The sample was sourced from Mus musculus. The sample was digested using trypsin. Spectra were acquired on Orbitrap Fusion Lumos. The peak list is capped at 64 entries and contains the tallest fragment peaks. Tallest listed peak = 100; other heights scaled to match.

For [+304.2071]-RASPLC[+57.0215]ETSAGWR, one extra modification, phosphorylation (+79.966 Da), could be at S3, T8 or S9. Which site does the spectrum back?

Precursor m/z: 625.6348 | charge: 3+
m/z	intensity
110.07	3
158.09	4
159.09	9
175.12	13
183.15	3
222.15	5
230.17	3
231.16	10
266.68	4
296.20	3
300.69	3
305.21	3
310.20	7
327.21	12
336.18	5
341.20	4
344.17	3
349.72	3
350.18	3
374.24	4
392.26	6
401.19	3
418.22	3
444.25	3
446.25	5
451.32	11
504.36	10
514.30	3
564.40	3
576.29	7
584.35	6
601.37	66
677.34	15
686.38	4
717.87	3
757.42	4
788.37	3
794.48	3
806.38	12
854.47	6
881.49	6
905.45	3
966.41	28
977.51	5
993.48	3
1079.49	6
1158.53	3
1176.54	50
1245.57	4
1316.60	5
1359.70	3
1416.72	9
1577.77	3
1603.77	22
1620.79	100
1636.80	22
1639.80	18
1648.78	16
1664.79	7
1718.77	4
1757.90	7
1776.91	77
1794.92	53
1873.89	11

The site turns out to be S3: [+304.2071]-RAS[+79.9663]PLC[+57.0215]ETSAGWR. There is a fit between y6+ at 677.34, y8+ at 966.41 and y10+ at 1176.54 and S3, and none between y6+ at 677.34, y8+ at 966.41 and y10+ at 1176.54 and T8. Judged by y6+ at 677.34, y8+ at 966.41 and y10+ at 1176.54, the fit is to S3 and not to S9.

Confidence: 99%
Ion assignments: 175.12 y1+, 418.22 y3+, 576.29 y5+, 677.34 y6+, 806.38 y7+, 966.41 y8+, 1079.49 y9+, 1176.54 y10+, 231.16 b1++, 266.68 b2++, 350.18 b3++, 158.09 y1-NH3+, 344.17 y2-NH3+, 401.19 y3-NH3+, 788.37 y7-H2O+, 1158.53 y10-H2O+, 1245.57 y11-H3PO4+, 1316.60 y12-H3PO4+, 601.37 b3-H3PO4+, 349.72 b4-H3PO4++, 1359.70 b10-H3PO4+, 1416.72 b11-H3PO4+, 504.36 a2+, 159.09 imm(W), 305.21 cleaved tag